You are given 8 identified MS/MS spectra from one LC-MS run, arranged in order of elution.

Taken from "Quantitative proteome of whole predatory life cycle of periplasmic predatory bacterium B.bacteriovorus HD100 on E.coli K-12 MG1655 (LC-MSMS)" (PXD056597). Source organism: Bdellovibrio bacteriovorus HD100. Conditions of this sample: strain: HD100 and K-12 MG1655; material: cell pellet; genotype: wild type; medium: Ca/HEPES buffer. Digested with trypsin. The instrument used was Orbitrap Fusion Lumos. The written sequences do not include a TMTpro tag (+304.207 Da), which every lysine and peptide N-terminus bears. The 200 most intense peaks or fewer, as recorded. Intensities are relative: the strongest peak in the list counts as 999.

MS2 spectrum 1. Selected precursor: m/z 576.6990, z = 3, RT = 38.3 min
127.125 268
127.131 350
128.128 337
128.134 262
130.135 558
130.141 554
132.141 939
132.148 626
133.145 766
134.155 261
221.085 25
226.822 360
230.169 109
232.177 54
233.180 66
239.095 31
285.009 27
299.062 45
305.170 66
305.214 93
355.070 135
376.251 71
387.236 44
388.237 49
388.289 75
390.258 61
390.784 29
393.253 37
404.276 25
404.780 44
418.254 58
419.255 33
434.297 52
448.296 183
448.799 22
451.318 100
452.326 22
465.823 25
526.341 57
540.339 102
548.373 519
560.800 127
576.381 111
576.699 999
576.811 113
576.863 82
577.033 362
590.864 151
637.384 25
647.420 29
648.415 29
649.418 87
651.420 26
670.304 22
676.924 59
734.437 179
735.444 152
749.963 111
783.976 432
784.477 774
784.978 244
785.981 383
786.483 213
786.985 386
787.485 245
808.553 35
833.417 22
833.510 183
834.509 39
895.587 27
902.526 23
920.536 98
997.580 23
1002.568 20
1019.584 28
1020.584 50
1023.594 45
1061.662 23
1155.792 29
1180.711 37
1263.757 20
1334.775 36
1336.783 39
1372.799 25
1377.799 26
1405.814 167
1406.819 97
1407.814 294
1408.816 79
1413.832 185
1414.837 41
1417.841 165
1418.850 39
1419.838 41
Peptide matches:
- AKSPSTPK | 99%
Peak identities:
m/z 451.318: y1
m/z 548.373: y2
m/z 649.418: y3
m/z 833.510: y5
m/z 920.536: y6
m/z 676.924: y7++
m/z 376.251: b1
m/z 808.553: b2
m/z 404.780: b2++
m/z 895.587: b3
m/z 448.296: b3++
m/z 540.339: b5++
m/z 1180.711: b6
m/z 590.864: b6++
m/z 434.297: y1-NH3
m/z 902.526: y6-H2O
m/z 1061.662: b5-H2O
m/z 576.699: precursor+++
m/z 305.214: intact tag
m/z 127.125: reporter
m/z 127.131: reporter
m/z 128.128: reporter
m/z 128.134: reporter
m/z 130.135: reporter
m/z 130.141: reporter
m/z 132.141: reporter
m/z 132.148: reporter
m/z 133.145: reporter
m/z 134.155: reporter
m/z 448.799: b3++ M+1
m/z 452.326: y1 M+1
m/z 577.033: precursor+++ M+1
m/z 834.509: y5 M+1

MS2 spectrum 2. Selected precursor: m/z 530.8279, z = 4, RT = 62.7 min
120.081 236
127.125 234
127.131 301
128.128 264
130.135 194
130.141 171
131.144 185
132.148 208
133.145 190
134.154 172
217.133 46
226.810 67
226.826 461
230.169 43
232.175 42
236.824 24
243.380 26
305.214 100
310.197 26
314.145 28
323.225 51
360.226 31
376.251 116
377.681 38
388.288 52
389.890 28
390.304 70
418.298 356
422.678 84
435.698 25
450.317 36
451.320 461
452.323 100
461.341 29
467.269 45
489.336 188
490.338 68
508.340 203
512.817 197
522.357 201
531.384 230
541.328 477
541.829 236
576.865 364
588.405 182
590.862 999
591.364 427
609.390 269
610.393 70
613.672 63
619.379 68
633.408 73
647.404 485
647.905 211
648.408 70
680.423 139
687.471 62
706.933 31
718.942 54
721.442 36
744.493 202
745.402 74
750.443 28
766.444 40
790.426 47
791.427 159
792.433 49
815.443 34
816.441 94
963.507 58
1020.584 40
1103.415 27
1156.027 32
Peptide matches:
- KTADGVIFASAK | 99%
Peak identities:
m/z 451.320: y1
m/z 522.357: y2
m/z 609.390: y3
m/z 680.423: y4
m/z 512.817: b4++
m/z 541.328: b5++
m/z 590.862: b6++
m/z 647.404: b7++
m/z 360.226: internal-VIF
m/z 120.081: F immonium
m/z 305.214: intact tag
m/z 127.125: reporter
m/z 127.131: reporter
m/z 128.128: reporter
m/z 130.135: reporter
m/z 130.141: reporter
m/z 131.144: reporter
m/z 132.148: reporter
m/z 133.145: reporter
m/z 134.154: reporter
m/z 452.323: y1 M+1
m/z 541.829: b5++ M+1
m/z 591.364: b6++ M+1
m/z 610.393: y3 M+1
m/z 647.905: b7++ M+1
m/z 648.408: b7++ M+2

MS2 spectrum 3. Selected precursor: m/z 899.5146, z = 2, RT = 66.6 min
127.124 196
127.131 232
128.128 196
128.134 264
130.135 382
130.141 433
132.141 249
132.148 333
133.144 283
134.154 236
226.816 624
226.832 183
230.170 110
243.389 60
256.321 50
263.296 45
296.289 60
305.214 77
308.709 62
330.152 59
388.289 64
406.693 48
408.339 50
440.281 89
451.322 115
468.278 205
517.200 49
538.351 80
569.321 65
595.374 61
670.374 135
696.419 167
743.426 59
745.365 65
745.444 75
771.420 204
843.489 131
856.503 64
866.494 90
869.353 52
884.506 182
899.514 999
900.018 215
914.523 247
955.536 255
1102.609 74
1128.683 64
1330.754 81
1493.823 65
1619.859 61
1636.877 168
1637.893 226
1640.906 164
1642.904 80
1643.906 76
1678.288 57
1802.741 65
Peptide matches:
- YTTTIAFTGSK | 99%
Peak identities:
m/z 451.322: y1
m/z 538.351: y2
m/z 595.374: y3
m/z 696.419: y4
m/z 843.489: y5
m/z 914.523: y6
m/z 1330.754: y10
m/z 468.278: b1
m/z 569.321: b2
m/z 670.374: b3
m/z 771.420: b4
m/z 884.506: b5
m/z 955.536: b6
m/z 1102.609: b7
m/z 866.494: b5-H2O
m/z 440.281: a1
m/z 743.426: a4
m/z 899.514: precursor++
m/z 305.214: intact tag
m/z 127.124: reporter
m/z 127.131: reporter
m/z 128.128: reporter
m/z 128.134: reporter
m/z 130.135: reporter
m/z 130.141: reporter
m/z 132.141: reporter
m/z 132.148: reporter
m/z 133.144: reporter
m/z 134.154: reporter
m/z 900.018: precursor++ M+1

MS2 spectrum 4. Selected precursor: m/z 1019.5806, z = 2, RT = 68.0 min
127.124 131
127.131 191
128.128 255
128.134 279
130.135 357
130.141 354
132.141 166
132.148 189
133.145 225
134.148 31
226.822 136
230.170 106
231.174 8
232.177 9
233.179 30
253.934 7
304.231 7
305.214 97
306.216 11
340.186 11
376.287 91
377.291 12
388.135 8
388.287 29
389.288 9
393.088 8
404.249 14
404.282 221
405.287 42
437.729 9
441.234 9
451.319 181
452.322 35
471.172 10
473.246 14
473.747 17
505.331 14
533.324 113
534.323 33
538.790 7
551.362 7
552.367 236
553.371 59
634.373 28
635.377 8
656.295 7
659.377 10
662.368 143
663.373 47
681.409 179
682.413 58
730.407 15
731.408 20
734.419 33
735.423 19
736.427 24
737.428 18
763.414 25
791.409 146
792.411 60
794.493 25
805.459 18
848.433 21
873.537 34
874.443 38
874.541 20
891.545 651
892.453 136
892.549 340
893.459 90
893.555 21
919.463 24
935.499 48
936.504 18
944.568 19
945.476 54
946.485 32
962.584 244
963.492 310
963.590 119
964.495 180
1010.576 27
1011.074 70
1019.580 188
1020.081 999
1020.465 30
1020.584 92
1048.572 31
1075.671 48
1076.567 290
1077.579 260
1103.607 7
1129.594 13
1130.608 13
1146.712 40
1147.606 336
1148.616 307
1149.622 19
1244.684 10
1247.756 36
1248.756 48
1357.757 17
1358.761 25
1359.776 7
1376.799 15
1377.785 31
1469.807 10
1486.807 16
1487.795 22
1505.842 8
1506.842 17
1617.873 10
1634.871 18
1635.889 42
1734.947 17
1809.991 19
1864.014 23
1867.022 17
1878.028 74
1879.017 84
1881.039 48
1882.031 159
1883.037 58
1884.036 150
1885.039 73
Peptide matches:
- VEEETALAPIETK | 99%
Peak identities:
m/z 451.319: y1
m/z 552.367: y2
m/z 681.409: y3
m/z 794.493: y4
m/z 891.545: y5
m/z 962.584: y6
m/z 1075.671: y7
m/z 1146.712: y8
m/z 1247.756: y9
m/z 1376.799: y10
m/z 1505.842: y11
m/z 1634.871: y12
m/z 404.282: b1
m/z 533.324: b2
m/z 662.368: b3
m/z 791.409: b4
m/z 892.453: b5
m/z 963.492: b6
m/z 1076.567: b7
m/z 1147.606: b8
m/z 1244.684: b9
m/z 1357.757: b10
m/z 1486.807: b11
m/z 873.537: y5-H2O
m/z 944.568: y6-H2O
m/z 1358.761: y10-H2O
m/z 1617.873: y12-NH3
m/z 874.443: b5-H2O
m/z 945.476: b6-H2O
m/z 1129.594: b8-H2O
m/z 376.287: a1
m/z 505.331: a2
m/z 634.373: a3
m/z 763.414: a4
m/z 935.499: a6
m/z 1010.576: precursor-H2O++
m/z 1011.074: precursor-NH3++
m/z 1019.580: precursor++
m/z 340.186: internal-PIE
m/z 388.135: internal-EEE
m/z 441.234: internal-PIET
m/z 305.214: intact tag
m/z 127.124: reporter
m/z 127.131: reporter
m/z 128.128: reporter
m/z 128.134: reporter
m/z 130.135: reporter
m/z 130.141: reporter
m/z 132.141: reporter
m/z 132.148: reporter
m/z 133.145: reporter
m/z 134.148: reporter
m/z 306.216: intact tag M+1
m/z 377.291: a1 M+1
m/z 405.287: b1 M+1
m/z 452.322: y1 M+1
m/z 534.323: b2 M+1
m/z 553.371: y2 M+1
m/z 635.377: a3 M+1
m/z 663.373: b3 M+1
m/z 682.413: y3 M+1
m/z 792.411: b4 M+1
m/z 874.541: y5-H2O M+1
m/z 892.549: y5 M+1
m/z 893.459: b5 M+1
m/z 893.555: y5 M+2
m/z 936.504: a6 M+1
m/z 946.485: b6-H2O M+1
m/z 963.590: y6 M+1
m/z 964.495: b6 M+1
m/z 1077.579: b7 M+1
m/z 1148.616: b8 M+1
m/z 1149.622: b8 M+2
m/z 1248.756: y9 M+1

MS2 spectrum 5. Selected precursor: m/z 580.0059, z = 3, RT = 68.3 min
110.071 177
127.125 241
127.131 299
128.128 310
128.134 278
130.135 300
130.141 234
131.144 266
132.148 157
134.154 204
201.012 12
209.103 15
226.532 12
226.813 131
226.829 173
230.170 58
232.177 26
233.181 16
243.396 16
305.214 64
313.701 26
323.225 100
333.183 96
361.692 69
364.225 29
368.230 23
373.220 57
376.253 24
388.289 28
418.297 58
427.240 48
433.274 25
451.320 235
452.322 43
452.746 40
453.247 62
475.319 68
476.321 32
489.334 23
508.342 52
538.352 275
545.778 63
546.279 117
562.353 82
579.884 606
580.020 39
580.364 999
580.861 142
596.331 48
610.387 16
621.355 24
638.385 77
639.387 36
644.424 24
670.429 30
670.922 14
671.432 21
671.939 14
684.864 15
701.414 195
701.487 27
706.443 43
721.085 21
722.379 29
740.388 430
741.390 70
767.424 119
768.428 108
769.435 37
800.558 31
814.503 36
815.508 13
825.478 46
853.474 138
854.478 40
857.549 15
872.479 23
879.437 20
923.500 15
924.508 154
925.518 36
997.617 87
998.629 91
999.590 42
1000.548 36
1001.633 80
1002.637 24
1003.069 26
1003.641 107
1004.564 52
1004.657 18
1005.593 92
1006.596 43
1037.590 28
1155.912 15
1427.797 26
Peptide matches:
- AGYSGLALYSK | 99%
Peak identities:
m/z 451.320: y1
m/z 538.352: y2
m/z 701.414: y3
m/z 814.503: y4
m/z 998.629: y6
m/z 376.253: b1
m/z 433.274: b2
m/z 596.331: b3
m/z 740.388: b5
m/z 853.474: b6
m/z 924.508: b7
m/z 1037.590: b8
m/z 722.379: b5-H2O
m/z 825.478: a6
m/z 305.214: intact tag
m/z 127.125: reporter
m/z 127.131: reporter
m/z 128.128: reporter
m/z 128.134: reporter
m/z 130.135: reporter
m/z 130.141: reporter
m/z 131.144: reporter
m/z 132.148: reporter
m/z 134.154: reporter
m/z 452.322: y1 M+1
m/z 741.390: b5 M+1
m/z 815.508: y4 M+1
m/z 854.478: b6 M+1
m/z 925.518: b7 M+1

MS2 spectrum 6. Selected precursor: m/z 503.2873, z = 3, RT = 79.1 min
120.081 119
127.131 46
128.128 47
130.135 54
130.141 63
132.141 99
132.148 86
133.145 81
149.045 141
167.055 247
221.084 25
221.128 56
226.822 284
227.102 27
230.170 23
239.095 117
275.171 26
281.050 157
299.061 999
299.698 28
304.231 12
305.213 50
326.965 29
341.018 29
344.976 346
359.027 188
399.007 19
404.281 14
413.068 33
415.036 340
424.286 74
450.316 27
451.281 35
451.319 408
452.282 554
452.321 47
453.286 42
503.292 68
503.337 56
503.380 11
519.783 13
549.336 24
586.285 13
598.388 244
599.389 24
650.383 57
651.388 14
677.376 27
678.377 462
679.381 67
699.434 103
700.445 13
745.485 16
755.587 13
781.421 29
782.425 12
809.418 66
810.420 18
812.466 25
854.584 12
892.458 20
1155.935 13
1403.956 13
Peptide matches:
- FPEMTFK | 99%
Peak identities:
m/z 451.319: y1
m/z 598.388: y2
m/z 299.698: y2++
m/z 699.434: y3
m/z 452.282: b1
m/z 549.336: b2
m/z 678.377: b3
m/z 809.418: b4
m/z 812.466: y4-H2O
m/z 519.783: y6-H2O++
m/z 892.458: b5-H2O
m/z 424.286: a1
m/z 650.383: a3
m/z 781.421: a4
m/z 120.081: F immonium
m/z 305.213: intact tag
m/z 127.131: reporter
m/z 128.128: reporter
m/z 130.135: reporter
m/z 130.141: reporter
m/z 132.141: reporter
m/z 132.148: reporter
m/z 133.145: reporter
m/z 452.321: y1 M+1
m/z 453.286: b1 M+1
m/z 599.389: y2 M+1
m/z 651.388: a3 M+1
m/z 679.381: b3 M+1
m/z 782.425: a4 M+1
m/z 810.420: b4 M+1

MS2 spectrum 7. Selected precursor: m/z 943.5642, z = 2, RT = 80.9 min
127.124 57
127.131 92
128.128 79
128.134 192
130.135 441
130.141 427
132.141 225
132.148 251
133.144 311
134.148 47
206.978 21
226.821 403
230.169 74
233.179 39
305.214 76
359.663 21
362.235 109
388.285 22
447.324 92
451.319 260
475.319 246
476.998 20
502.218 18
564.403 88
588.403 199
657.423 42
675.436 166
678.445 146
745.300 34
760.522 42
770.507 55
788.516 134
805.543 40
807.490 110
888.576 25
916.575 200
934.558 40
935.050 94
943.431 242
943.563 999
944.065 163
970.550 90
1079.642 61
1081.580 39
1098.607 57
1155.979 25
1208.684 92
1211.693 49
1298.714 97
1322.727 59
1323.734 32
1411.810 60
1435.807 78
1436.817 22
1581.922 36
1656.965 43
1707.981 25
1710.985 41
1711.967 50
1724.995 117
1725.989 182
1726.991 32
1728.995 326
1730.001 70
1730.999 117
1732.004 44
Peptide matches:
- GILSLQYENLK | 99%
Peak identities:
m/z 451.319: y1
m/z 564.403: y2
m/z 678.445: y3
m/z 807.490: y4
m/z 970.550: y5
m/z 1098.607: y6
m/z 1211.693: y7
m/z 1298.714: y8
m/z 1411.810: y9
m/z 362.235: b1
m/z 475.319: b2
m/z 588.403: b3
m/z 675.436: b4
m/z 788.516: b5
m/z 916.575: b6
m/z 1079.642: b7
m/z 1208.684: b8
m/z 1322.727: b9
m/z 1435.807: b10
m/z 1081.580: y6-NH3
m/z 657.423: b4-H2O
m/z 770.507: b5-H2O
m/z 447.324: a2
m/z 760.522: a5
m/z 888.576: a6
m/z 934.558: precursor-H2O++
m/z 935.050: precursor-NH3++
m/z 943.563: precursor++
m/z 305.214: intact tag
m/z 127.124: reporter
m/z 127.131: reporter
m/z 128.128: reporter
m/z 128.134: reporter
m/z 130.135: reporter
m/z 130.141: reporter
m/z 132.141: reporter
m/z 132.148: reporter
m/z 133.144: reporter
m/z 134.148: reporter
m/z 944.065: precursor++ M+1
m/z 1323.734: b9 M+1
m/z 1436.817: b10 M+1

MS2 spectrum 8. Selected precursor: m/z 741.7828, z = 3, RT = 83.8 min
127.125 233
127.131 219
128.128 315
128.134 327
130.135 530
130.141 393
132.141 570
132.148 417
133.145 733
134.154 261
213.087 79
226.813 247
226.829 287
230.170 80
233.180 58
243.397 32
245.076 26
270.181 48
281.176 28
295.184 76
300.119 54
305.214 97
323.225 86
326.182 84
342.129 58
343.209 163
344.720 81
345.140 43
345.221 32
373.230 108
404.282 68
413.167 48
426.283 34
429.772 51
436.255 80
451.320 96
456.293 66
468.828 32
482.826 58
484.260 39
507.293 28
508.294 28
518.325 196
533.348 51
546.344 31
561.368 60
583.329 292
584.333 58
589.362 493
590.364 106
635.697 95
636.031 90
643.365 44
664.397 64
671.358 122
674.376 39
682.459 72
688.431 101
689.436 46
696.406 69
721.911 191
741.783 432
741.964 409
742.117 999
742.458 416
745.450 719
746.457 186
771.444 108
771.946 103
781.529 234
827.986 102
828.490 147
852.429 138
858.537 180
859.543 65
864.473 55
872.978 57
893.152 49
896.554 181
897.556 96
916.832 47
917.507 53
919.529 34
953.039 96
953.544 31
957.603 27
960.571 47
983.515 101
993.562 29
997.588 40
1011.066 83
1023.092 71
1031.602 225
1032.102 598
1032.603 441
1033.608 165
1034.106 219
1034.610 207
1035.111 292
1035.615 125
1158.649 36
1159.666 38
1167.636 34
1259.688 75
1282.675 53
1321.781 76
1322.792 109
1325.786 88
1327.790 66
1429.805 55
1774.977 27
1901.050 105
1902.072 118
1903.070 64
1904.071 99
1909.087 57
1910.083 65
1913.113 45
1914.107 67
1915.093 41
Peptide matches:
- GKGLTFDDVLIIPAR | 99%
Peak identities:
m/z 343.209: y3
m/z 456.293: y4
m/z 682.459: y6
m/z 781.529: y7
m/z 896.554: y8
m/z 1158.649: y10
m/z 1259.688: y11
m/z 1429.805: y13
m/z 426.283: b3++
m/z 482.826: b4++
m/z 533.348: b5++
m/z 1327.790: b7
m/z 664.397: b7++
m/z 721.911: b8++
m/z 771.444: b9++
m/z 827.986: b10++
m/z 326.182: y3-NH3
m/z 741.783: precursor+++
m/z 305.214: intact tag
m/z 127.125: reporter
m/z 127.131: reporter
m/z 128.128: reporter
m/z 128.134: reporter
m/z 130.135: reporter
m/z 130.141: reporter
m/z 132.141: reporter
m/z 132.148: reporter
m/z 133.145: reporter
m/z 134.154: reporter
m/z 742.117: precursor+++ M+1
m/z 771.946: b9++ M+1
m/z 828.490: b10++ M+1
m/z 897.556: y8 M+1